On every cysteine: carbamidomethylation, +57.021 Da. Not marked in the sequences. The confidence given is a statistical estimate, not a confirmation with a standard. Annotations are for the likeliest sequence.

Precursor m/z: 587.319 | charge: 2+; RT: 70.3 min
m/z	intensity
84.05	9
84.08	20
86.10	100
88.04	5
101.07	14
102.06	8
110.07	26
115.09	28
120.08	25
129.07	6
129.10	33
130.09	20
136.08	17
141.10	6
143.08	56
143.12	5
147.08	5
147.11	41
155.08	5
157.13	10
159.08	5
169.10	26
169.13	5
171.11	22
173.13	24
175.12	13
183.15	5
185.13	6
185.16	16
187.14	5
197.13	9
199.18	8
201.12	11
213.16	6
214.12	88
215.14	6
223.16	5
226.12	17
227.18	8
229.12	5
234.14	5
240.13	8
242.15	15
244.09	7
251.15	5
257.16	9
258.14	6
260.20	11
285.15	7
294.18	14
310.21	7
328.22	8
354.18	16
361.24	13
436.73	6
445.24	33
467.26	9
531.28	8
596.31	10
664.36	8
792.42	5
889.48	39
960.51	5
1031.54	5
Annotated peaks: 147.11: y1 | 294.18: y2 | 664.36: y5 | 792.42: y6 | 889.48: y7 | 445.24: y7++ | 960.51: y8 | 1031.54: y9 | 143.08: b2 | 214.12: b3 | 285.15: b4 | 129.10: y1-H2O | 130.09: y1-NH3 | 436.73: y7-NH3++ | 115.09: a2 | 257.16: a4 | 141.10: internal AP-CO | 169.10: internal AP | 226.12: internal PQ | 240.13: internal AAP | 242.15: internal QL | 354.18: internal PQQ | 467.26: internal PQQL | 596.31: internal PQQLE | 84.05: immonium E-H2O | 84.08: immonium K-NH3 | 86.10: immonium L/I | 101.07: immonium Q | 102.06: immonium E | 120.08: immonium F
Proposed peptides: {"AAAAPQQLEFK": 0.99}
Molecular formula: C53H84N14O16
Explained intensity: 69%
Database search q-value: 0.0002
Precursor neutral mass: 1172.623 Da

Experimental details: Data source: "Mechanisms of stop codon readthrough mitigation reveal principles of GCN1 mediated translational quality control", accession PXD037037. Species in the dataset: Caenorhabditis elegans and Homo sapiens. The proteins were cleaved with trypsin. MS/MS on Q Exactive HF, fragmentation by HCD.